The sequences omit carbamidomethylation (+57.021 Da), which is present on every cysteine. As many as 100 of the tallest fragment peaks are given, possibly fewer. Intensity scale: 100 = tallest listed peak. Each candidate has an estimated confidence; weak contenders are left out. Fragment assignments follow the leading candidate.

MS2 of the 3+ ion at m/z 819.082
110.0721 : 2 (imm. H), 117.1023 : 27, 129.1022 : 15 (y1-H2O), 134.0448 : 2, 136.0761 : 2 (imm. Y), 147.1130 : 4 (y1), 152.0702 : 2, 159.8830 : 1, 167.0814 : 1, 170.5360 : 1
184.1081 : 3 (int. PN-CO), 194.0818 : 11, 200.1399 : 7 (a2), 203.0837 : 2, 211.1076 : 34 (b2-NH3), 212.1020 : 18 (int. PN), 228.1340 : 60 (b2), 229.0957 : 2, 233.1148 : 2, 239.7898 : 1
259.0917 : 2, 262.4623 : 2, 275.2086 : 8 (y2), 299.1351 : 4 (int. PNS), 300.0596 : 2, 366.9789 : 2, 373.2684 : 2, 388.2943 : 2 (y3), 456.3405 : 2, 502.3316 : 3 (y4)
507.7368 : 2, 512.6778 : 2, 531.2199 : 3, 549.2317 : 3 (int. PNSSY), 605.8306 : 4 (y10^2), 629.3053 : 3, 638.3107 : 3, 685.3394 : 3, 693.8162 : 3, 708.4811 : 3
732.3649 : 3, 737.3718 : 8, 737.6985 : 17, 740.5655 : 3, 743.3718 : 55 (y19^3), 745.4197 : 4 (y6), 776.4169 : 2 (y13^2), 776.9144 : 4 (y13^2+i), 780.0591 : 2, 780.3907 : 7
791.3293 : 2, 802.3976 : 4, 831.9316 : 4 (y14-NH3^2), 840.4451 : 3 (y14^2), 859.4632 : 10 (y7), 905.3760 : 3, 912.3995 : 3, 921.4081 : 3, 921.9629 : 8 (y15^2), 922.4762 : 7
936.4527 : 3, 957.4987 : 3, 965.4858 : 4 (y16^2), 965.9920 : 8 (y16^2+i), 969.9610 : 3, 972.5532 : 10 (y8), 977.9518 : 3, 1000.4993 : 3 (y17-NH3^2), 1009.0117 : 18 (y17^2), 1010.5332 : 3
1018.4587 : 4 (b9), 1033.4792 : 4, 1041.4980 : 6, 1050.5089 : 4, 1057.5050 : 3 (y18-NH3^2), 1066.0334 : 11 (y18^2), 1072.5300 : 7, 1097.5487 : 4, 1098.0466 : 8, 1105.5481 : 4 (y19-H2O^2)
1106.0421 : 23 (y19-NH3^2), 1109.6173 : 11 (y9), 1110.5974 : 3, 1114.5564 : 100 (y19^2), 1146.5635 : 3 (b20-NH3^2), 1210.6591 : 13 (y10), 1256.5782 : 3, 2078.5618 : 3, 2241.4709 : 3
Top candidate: VQPNSSYQNNITHLNNENLKK
Probability correct: 99%
Could also be: none
Calculated mass: 2454.2251 Da; Explained intensity: 70%; Protein match: Cyclin-dependent kinase 5 activator 1 (CDK5R1, Q15078); Species: Homo sapiens

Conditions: Sample organism: Homo sapiens. Enzymatic digestion was performed using trypsin. The spectra were recorded with HCD fragmentation.